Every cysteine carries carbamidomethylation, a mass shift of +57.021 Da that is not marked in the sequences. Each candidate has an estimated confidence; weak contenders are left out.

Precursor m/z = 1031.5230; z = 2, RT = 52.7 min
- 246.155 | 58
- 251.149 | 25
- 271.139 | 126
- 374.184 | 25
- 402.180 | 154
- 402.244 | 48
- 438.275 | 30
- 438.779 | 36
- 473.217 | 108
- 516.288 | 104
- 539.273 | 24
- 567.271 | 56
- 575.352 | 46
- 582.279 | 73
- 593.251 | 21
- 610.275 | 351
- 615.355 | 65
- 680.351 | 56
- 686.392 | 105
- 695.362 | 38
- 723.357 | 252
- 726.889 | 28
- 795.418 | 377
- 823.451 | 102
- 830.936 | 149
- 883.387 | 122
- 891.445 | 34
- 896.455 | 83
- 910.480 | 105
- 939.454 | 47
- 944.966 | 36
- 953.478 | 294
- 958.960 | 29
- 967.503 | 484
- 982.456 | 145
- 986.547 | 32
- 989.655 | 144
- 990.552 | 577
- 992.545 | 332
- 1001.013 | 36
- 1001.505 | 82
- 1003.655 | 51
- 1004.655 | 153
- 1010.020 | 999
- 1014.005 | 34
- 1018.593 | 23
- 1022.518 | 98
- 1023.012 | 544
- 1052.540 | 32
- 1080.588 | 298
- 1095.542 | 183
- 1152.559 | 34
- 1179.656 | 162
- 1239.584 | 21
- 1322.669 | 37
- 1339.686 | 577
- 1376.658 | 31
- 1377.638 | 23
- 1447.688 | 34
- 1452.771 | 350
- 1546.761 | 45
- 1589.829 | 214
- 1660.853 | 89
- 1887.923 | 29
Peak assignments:
  1339.686 y(13)
  1023.012 parent-17^2
  967.503 y(10)
  795.418 y(15)^2
  610.275 b(5)
  1452.771 y(14)
  1080.588 y(11)
  953.478 y(18)^2
  723.357 b(6)
  1589.829 y(15)
  1095.542 b(9)
  1179.656 y(12)
  402.180 b(3)
  830.936 y(16)^2
  982.456 b(8)
  271.139 b(2)
  883.387 b(7)
  473.217 b(4)
  910.480 y(9)
  686.392 y(7)
  516.288 y(5)
  823.451 y(8)
  1022.518 parent-18^2
  1660.853 y(16)
  896.455 y(17)^2
  582.279 a(5)
  615.355 y(6)
  246.155 y(2)
  402.244 y(4)
  1546.761 b(14)
  695.362 a(6)
  1322.669 y(13)-17
  944.966 y(18)-17^2
  1447.688 b(13)
  1152.559 b(10)
  1376.658 b(12)
  1887.923 b(18)
  726.889 y(14)^2
  251.149 internal HL
  374.184 a(3)
  539.273 b(9)-18^2
  1239.584 b(11)
  593.251 b(5)-17
Best candidate: [Carbamyl]-INMAHLCVIGSHAVNGVAR
P(correct): 0.99
Modifications: carbamylation on the N-terminus; Chemical formula: C86H144N30O25S2; Error: -2.2 ppm; Explained intensity: 69%; Bond coverage: 17 of 18; Organism: Homo sapiens; Observed mass: 2061.031 Da; Residues the ladder does not order: G16-V17

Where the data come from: Sampled organism(s): Homo sapiens. Sample details: strain: BT-474; material: cultured breast cancer cells; extract: full proteome, hydrophilic strong anion exchange fractionation; fraction: 1. Proteins were subjected to digestion with trypsin. The experiment used HCD for fragmentation.